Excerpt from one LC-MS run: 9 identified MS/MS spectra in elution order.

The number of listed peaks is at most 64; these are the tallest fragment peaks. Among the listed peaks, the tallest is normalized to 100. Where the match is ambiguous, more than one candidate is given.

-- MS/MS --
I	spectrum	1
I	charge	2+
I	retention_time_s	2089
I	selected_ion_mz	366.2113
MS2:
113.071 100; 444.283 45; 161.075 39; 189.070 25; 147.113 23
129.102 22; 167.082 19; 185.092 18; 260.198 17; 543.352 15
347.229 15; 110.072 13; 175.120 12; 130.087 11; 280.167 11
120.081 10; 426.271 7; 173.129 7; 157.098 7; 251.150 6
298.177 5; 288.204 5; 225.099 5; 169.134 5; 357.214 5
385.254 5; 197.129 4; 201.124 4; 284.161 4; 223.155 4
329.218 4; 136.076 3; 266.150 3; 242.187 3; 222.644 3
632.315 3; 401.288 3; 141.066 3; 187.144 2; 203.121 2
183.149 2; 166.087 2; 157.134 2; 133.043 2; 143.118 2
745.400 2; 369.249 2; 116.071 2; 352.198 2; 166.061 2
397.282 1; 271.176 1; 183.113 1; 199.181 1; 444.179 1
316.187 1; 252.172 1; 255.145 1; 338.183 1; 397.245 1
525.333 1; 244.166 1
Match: GMVPSLK
Confidence: 0.99
Formula: C32H58N8O9S | Explained intensity: 48% | Source protein: Oligopeptide/dipeptide ABC transporter, ATP-binding protein domain (HMPREF9195_01697, A0AA87TFU5) | Protein positions: 275-281 | Residues whose order the peaks leave open: G1-M2
Assigned peaks:
ion	m/z
y1-H2O	129.102
y1-NH3	130.087
y1	147.113
a2	161.075
b2	189.070
y4++	222.644
y2-H2O	242.187
y2	260.198
internal-VPS-H2O	266.150
internal-PSL-H2O	280.167
internal-VPS	284.161
internal-PSL	298.177
y3-H2O	329.218
y3	347.229
internal-VPSL	397.245
y4-H2O	426.271
y4	444.283
y5	543.352

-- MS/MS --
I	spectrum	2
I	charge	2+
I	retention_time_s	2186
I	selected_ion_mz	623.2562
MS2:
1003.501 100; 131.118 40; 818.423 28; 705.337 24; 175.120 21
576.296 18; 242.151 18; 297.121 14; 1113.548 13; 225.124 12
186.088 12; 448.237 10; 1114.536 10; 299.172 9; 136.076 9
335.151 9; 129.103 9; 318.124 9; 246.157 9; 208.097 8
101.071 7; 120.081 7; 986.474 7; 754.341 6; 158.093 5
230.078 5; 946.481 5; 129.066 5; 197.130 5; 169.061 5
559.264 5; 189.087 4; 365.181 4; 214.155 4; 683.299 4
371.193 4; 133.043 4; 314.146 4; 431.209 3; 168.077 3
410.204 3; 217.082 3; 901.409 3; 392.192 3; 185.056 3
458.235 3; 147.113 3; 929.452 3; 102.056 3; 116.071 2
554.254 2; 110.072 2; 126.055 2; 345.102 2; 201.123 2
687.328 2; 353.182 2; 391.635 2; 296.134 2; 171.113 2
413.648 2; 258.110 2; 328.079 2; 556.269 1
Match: DNDFAEESYR
Confidence: 0.90
Formula: C52H72N14O22 | Explained intensity: 13% | Source protein: Uncharacterized protein (HMPREF9195_01049, A0AA87TF90) | Protein positions: 74-83 | Residues whose order the peaks leave open: D1-N2, E7-Y9
Assigned peaks:
ion	m/z
immonium E	102.056
immonium F	120.081
immonium Y	136.076
y1-NH3	158.093
y1	175.120
b2	230.078
b3-NH3	328.079
b3	345.102
y4	554.254
y5	683.299
y6	754.341
y7	901.409
Further peaks fit a co-eluting peptide: LQGQLEQLC[+57.0215]R/2 at m/z 622.83, with b2 242.151, b3 299.172, y2 335.151, y3 448.237, y4 576.296, y5 705.337, y6 818.423, y7 946.481, y8 1003.501

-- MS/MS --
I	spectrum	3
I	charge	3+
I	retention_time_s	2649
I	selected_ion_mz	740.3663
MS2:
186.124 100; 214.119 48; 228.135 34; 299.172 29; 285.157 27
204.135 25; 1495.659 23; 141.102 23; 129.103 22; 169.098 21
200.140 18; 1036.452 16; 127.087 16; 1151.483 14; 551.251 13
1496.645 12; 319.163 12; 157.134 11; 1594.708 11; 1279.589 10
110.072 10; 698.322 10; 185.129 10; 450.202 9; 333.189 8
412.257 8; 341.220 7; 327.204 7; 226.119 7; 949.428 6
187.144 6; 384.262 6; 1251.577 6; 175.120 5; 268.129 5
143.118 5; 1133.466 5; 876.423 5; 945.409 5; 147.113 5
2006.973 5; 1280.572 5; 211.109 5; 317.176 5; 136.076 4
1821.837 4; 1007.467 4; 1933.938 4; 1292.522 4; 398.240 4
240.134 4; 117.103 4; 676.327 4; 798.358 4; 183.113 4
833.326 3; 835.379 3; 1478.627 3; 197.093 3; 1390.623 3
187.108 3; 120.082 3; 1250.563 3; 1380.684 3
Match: NVALNLVSEKDSGGHFTMDGK
Confidence: 0.99
Formula: C94H151N27O33S | Explained intensity: 74% | Source protein: Major surface protein (HMPREF9195_00983, A0AA87NTL4) | Protein positions: 91-111 | Residues whose order the peaks leave open: N1-V2, N5-L6, S8-E9
Assigned peaks:
ion	m/z
immonium H	110.072
immonium F	120.082
y1-H2O	129.103
y1	147.113
internal-AL-CO	157.134
internal-AL	185.129
a2	186.124
y2-NH3	187.108
b2-NH3	197.093
internal-LN-CO	200.140
y2	204.135
b2	214.119
internal-LN	228.135
b3-NH3	268.129
b3	285.157
internal-ALN	299.172
y3	319.163
internal-NLV	327.204
internal-LNL	341.220
b4	398.240
internal-ALNL	412.257
y4	450.202
y5	551.251
y6	698.322
y7	835.379
y9	949.428
y10	1036.452
y11-H2O	1133.466
y11	1151.483
y12	1279.589
y13-H2O	1390.623
y14-NH3	1478.627
y14	1495.659
y15	1594.708
y17	1821.837

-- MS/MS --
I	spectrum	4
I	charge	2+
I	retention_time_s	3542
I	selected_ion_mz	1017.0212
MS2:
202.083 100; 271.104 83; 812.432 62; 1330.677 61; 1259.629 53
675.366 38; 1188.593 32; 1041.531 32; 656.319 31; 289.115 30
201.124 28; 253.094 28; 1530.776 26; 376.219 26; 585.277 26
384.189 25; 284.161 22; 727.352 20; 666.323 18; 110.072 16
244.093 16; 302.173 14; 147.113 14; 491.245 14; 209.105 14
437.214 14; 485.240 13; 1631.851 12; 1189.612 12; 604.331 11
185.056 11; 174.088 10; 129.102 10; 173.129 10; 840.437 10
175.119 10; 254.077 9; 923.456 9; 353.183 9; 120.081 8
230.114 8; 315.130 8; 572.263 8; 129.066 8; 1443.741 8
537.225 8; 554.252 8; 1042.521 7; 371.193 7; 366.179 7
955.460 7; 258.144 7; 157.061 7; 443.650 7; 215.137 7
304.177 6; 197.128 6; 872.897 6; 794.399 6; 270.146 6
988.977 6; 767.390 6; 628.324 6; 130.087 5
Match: NSSLTSLAAFTQHALDTQK
Confidence: 0.99
Formula: C87H141N25O31 | Explained intensity: 74% | Source protein: Methyl-accepting chemotaxis protein (HMPREF9195_00325, A0AA87NN47) | Protein positions: 262-280 | Residues whose order the peaks leave open: N1-S2, T11-Q12, T17-Q18
Assigned peaks:
ion	m/z
immonium H	110.072
immonium F	120.081
y1-H2O	129.102
y1-NH3	130.087
y1	147.113
internal-SL-CO	173.129
a2	174.088
b2-NH3	185.056
internal-LT-H2O	197.128
internal-SL	201.124
b2	202.083
internal-HA	209.105
internal-LT	215.137
internal-TQ	230.114
y2-NH3	258.144
b3-H2O	271.104
internal-SLT-H2O	284.161
b3	289.115
internal-SLT	302.173
y3	376.219
b4-H2O	384.189
internal-HALD	437.214
b5-H2O	485.240
y4	491.245
b6-H2O	572.263
y5	604.331
y6	675.366
y7	812.432
y8-NH3	923.456
y9	1041.531
y10	1188.593
y11	1259.629
y12	1330.677
y13	1443.741
y14	1530.776
y15	1631.851

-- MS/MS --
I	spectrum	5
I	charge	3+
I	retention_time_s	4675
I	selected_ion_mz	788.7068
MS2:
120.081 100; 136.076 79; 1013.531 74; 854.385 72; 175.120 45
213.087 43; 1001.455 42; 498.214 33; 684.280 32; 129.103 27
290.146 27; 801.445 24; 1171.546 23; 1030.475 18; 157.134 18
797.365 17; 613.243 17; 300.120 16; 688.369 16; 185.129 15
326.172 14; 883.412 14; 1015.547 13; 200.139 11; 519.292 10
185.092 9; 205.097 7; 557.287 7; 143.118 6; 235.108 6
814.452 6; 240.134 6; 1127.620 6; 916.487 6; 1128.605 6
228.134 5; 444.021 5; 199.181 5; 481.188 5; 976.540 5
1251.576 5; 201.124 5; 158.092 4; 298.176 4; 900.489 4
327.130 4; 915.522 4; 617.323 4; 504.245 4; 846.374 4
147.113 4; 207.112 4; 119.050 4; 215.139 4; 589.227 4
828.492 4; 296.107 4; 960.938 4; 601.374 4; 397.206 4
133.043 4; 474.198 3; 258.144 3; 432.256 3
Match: ALEKDPDNFYGLFGLADC[+57.0215]YR
Confidence: 0.99
Formula: C107H154N26O33S | Explained intensity: 63% | Source protein: Tetratricopeptide repeat protein (HMPREF9195_00105, A0AA87NNY9) | Protein positions: 234-253 | Residues whose order the peaks leave open: A1-L2, E3-D5, P6-N8, G11-L12, C18-Y19
Assigned peaks:
ion	m/z
immonium F	120.081
immonium C(cam)	133.043
immonium Y	136.076
a2	157.134
y1-NH3	158.092
y1	175.120
internal-DP-CO	185.092
b2	185.129
internal-FG	205.097
internal-DP	213.087
internal-EK-H2O	240.134
internal-EK	258.144
internal-PDN	327.130
internal-PDNF	474.198
y3-NH3	481.188
y3	498.214
b5	557.287
y4	613.243
y5	684.280
y6	797.365
y7	854.385
b8	883.412
y8	1001.455
b9	1030.475
y10	1171.546
Further peaks fit a co-eluting peptide: NIKYPLVSPDIIPDIAIVDDR/3 at m/z 789.44, with b2 228.134, y2 290.146, y4 504.245, b4 519.292, y5 617.323, y7 801.445, y9 1013.531, b10 1127.620

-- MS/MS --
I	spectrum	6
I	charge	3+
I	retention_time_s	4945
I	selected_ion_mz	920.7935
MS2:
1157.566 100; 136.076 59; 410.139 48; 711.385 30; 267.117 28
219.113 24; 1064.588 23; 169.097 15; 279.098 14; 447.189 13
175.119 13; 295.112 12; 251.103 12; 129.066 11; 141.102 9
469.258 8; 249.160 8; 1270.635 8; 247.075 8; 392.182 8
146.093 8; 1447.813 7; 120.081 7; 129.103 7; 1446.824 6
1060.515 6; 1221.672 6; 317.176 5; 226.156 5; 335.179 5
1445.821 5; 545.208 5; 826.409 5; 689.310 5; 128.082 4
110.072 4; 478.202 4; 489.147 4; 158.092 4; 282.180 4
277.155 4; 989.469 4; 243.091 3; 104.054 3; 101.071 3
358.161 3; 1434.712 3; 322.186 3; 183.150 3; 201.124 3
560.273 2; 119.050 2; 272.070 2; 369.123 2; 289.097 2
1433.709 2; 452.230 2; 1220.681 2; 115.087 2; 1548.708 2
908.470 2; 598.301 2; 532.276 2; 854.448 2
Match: QC[+57.0215]PAIADEWEDPKGVPISAFLFGGR
Confidence: 0.90
Formula: C125H186N32O37S | Explained intensity: 13% | Source protein: Phosphoenolpyruvate carboxykinase [GTP] (pckG, A0AA87NJW4) | Protein positions: 394-418 | Residues whose order the peaks leave open: Q1-C2, P3-A6, D7-D11, P12-K13, G14-V15, P16-I17, S18-G24
Assigned peaks:
ion	m/z
a1	101.071
immonium F	120.081
y1-NH3	158.092
y1	175.119
b2-NH3	272.070
b2	289.097
a3	358.161
b3-NH3	369.123
y8	854.448
y19++	1060.515
y10	1064.588
y12	1220.681
y14	1445.821
y14 isotope	1446.824

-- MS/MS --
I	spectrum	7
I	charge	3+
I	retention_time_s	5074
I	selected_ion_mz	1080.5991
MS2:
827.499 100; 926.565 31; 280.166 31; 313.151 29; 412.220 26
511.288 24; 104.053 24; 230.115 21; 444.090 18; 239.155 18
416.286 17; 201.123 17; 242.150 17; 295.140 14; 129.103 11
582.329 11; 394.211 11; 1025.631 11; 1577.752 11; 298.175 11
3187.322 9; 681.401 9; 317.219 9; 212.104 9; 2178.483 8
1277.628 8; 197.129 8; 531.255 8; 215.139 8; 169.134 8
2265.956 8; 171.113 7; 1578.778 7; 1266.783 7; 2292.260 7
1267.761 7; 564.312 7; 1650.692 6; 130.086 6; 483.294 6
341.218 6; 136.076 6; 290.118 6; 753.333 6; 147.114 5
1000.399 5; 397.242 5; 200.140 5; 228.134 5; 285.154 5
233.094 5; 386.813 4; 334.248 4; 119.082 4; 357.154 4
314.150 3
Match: IGMTQLFDDEGRLTPVTVLQVVPNTVVAVK
Confidence: 0.90
Formula: C145H243N37O44S | Explained intensity: 60% | Source protein: Large ribosomal subunit protein uL3 (rplC, A0AA87NT12) | Protein positions: 9-38 | Residues whose order the peaks leave open: I1-G2, M3-Q5, L6-T14, P15-V18, L19-Q20, P23-V26, A28-V29
Assigned peaks:
ion	m/z
immonium M	104.053
y1-H2O	129.103
y1-NH3	130.086
y1	147.114
b2	171.113
internal-TPV-H2O	280.166
internal-GMT	290.118
internal-PNT-H2O	295.140
internal-TPV	298.175
internal-PNT	313.151
y3	317.219
internal-VLQ	341.218
internal-PVTV	397.242
internal-VPNT	412.220
y4	416.286
internal-PNTVV	511.288
b5	531.255
internal-PNTVVA	582.329
y8	827.499
y9	926.565
y10	1025.631
y12	1266.783
b14	1577.752

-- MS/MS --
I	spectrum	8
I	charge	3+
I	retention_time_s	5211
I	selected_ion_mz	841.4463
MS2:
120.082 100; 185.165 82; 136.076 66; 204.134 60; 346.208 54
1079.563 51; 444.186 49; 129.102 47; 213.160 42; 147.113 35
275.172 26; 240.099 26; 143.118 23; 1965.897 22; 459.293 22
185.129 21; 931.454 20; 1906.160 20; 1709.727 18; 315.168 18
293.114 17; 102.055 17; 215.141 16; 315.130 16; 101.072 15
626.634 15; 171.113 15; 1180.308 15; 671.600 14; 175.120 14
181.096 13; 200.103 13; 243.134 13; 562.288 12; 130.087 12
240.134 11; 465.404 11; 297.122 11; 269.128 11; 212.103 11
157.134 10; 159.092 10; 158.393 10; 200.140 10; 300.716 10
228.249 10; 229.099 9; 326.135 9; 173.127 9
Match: LVTTDVAC[+57.0215]AAGSLAIGSAYELIAAGK
Confidence: 0.90
Formula: C110H184N28O37S | Explained intensity: 57% | Source protein: Ketosynthase family 3 (KS3) domain-containing protein (HMPREF9195_00727, A0AA87NND1) | Protein positions: 156-181 | Residues whose order the peaks leave open: L1-V2, T3-A9, A10-I15, G16-L21
Assigned peaks:
ion	m/z
immonium E	102.055
y1-H2O	129.102
y1-NH3	130.087
immonium Y	136.076
internal-VA-CO	143.118
y1	147.113
internal-LA-CO	157.134
internal-VA	171.113
internal-LA	185.129
a2	185.165
internal-AAG	200.103
y2	204.134
b2	213.160
internal-EL-CO	215.141
internal-EL	243.134
y3	275.172
internal-YE	293.114
y4	346.208
y5	459.293
b9	931.454
y11	1079.563

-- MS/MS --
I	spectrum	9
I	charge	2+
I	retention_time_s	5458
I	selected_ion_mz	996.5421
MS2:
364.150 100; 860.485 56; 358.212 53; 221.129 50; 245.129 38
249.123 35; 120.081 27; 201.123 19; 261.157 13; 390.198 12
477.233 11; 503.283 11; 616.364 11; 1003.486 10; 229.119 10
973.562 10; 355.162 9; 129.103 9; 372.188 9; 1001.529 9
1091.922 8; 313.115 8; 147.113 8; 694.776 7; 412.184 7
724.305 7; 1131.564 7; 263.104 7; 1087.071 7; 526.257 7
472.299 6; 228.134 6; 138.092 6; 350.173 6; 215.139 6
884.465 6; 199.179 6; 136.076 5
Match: TFDLLNDTVIPFLIENK
Confidence: 0.99
Formula: C93H146N20O28 | Explained intensity: 79% | Source protein: Uncharacterized protein (HMPREF9195_00874, A0AA87NN72) | Protein positions: 93-109 | Residues whose order the peaks leave open: T1-F2, L5-V9, P11-F12
Assigned peaks:
ion	m/z
immonium F	120.081
y1-H2O	129.103
y1	147.113
internal-TV	201.123
a2	221.129
internal-LN	228.134
internal-DL	229.119
internal-PF	245.129
b2	249.123
y2	261.157
internal-FD	263.104
internal-IPF	358.212
b3	364.150
y3-H2O	372.188
y3	390.198
b4	477.233
y4	503.283
y5	616.364
y7	860.485
y8	973.562

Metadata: The digestion used trypsin. The mass spectrometer was Q Exactive.